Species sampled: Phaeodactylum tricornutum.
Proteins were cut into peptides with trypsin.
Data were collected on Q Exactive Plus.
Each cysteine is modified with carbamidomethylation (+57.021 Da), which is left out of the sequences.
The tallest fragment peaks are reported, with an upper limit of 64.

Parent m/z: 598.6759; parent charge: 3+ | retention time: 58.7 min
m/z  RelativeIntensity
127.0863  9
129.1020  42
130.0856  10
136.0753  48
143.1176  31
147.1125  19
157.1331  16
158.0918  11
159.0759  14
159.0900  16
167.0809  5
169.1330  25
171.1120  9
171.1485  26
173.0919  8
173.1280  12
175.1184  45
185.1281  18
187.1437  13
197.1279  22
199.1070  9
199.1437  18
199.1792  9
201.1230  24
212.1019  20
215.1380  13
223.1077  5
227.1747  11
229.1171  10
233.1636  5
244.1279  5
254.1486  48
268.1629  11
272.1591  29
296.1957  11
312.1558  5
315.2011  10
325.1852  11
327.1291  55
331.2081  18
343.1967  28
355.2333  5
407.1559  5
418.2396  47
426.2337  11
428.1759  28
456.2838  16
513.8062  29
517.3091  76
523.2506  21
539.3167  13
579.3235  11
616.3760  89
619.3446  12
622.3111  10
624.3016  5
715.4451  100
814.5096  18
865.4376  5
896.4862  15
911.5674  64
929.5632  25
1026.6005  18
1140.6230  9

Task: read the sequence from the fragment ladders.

The uncharged mass of the precursor at m/z 598.6759 (3+) is 1793.006 Da.

The y series goes from the C-terminus, and its starting value is water plus a proton (19.018):
y1 175.1184: +156.1006 = R
y 331.2081: +156.0897 = a gap, perhaps R, or G + V
y 418.2396: +87.0315 = S
y 517.3091: +99.0695 = V
y 616.3760: +99.0669 = V
y 715.4451: +99.0691 = V
y 814.5096: +99.0645 = V
y 911.5674: +97.0578 = P
y 1026.6005: +115.0331 = D
Last y ion to MH+: 767.41 = residues not identified by this step

b-ion ladder, read starting at the N-terminus, from a single proton (1.007):
b2 159.0759: +158.0686 = a gap, perhaps A + S, or G + T
b3 272.1591: +113.0832 = L/I
b4 343.1967: +71.0376 = A
b5 456.2838: +113.0871 = L/I

Between the cleavages of b 456.2838 and y 1026.6005, by the precursor mass: 312.14 = residues not identified by this step

Result: {158.0686}LAL{312.14}DPVVVVS{156.0897}R, incomplete where a mass is shown. L is written for L/I.

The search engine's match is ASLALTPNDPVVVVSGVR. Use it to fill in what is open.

The gap of 158.0686 is AS, calculated 158.069.
The gap of 312.14 is TPN, calculated 312.143.
The gap of 156.0897 is GV, calculated 156.090.
The whole peptide comes to 1793.005 Da, against 1793.006 measured.

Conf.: 0.99
Peak annotations:
  715.4451 y7
  616.3760 y6
  517.3091 y5
  911.5674 y9
  327.1291 internal-PND
  254.1486 b3-H2O
  418.2396 y4
  175.1184 y1
  513.8062 y10++
  272.1591 b3
  428.1759 internal-TPND
  343.1967 b4
  171.1485 internal-VV-CO
  169.1330 internal-PV-CO
  201.1230 internal-SL
  197.1279 internal-PV
  523.2506 internal-PNDPV
  212.1019 internal-PN
  1026.6005 y10
  185.1281 internal-LA
  199.1437 internal-VV
  331.2081 y3
  814.5096 y8
  456.2838 b5
  157.1331 internal-LA-CO
  159.0759 b2
  187.1437 internal-LT-CO
  539.3167 b6-H2O
  215.1380 internal-LT
  619.3446 y12++
  173.1280 internal-SL-CO
  158.0918 y1-NH3
  296.1957 internal-PVV
  325.1852 b4-H2O
  426.2337 internal-LTPN
  315.2011 a4
  199.1070 internal-TP
  1140.6230 y11
  171.1120 internal-TP-CO
  865.4376 b9-H2O
  312.1558 internal-DPV
  244.1279 internal-VSG